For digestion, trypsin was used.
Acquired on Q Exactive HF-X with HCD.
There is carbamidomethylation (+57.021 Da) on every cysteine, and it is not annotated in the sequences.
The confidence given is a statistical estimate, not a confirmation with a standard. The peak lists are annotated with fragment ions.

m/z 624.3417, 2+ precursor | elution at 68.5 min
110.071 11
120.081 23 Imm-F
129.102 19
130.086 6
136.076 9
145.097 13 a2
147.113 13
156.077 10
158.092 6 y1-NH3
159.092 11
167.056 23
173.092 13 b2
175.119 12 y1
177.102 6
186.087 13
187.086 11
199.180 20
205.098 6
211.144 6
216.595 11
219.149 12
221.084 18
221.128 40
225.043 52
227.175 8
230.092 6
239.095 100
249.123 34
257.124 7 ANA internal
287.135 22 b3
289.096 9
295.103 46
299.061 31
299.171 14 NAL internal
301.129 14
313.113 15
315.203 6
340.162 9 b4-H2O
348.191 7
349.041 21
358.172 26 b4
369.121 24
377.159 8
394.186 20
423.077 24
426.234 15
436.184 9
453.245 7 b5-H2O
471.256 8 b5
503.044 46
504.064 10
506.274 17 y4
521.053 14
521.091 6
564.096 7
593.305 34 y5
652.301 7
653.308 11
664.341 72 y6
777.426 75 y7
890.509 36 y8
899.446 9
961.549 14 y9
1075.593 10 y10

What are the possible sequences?
TANALLASPSFR
Confidence in the match: near certain
Other possibilities: n/a

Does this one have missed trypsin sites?
Zero missed sites.

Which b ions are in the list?
b2, b3, b4 and b5.